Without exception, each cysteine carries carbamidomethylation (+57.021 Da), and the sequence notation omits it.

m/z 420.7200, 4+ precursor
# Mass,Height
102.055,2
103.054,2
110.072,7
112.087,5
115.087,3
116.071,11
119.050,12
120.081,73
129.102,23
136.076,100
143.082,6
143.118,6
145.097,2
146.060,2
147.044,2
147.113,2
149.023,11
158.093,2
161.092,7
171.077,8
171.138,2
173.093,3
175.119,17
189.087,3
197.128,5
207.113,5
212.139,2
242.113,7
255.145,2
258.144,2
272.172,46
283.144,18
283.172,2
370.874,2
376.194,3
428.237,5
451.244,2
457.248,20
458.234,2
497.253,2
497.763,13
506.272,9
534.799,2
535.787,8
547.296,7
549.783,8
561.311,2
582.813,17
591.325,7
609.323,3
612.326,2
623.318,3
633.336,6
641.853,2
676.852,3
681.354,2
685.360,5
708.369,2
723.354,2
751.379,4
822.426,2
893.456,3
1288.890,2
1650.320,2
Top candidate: YFSTAVSRPGRGEPR - 0.99
PTMs: none
Elemental formula: C73H114N24O22
Calculated mass: 1678.8540 Da
Precursor error: -1.8 ppm
Share of listed intensity explained: 72%
Protein: HLA class I histocompatibility antigen, alpha chain F (HLA-F, P30511)
Ion assignments:
ion	m/z
y1	175.119
y2	272.172
y4	458.234
y9++	506.272
y10+++	370.874
y11++	591.325
y12++	641.853
y12+++	428.237
y13++	685.360
y13+++	457.248
y1-NH3	158.093
y2-NH3	255.145
y7-NH3	751.379
y7-NH3++	376.194
y9-NH3++	497.763
y10-NH3++	547.296
y11-NH3++	582.813
y12-NH3++	633.336
y13-NH3++	676.852
a2	283.144
TA-CO internal	145.097
ST-CO internal	161.092
ST-H2O internal	171.077
TA internal	173.093
ST internal	189.087
AVS internal	258.144
E immonium	102.055
R-NH3 immonium	112.087
F immonium	120.081
Y immonium	136.076

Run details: The sample was taken from Homo sapiens. Experimental condition: material: peripheral blood mononuclear cells; treatment: untreated control; extract: cytoplasmic proteins; method: LC-MS/MS, Q Exactive. Cleavage enzyme: trypsin. Frag. method: HCD.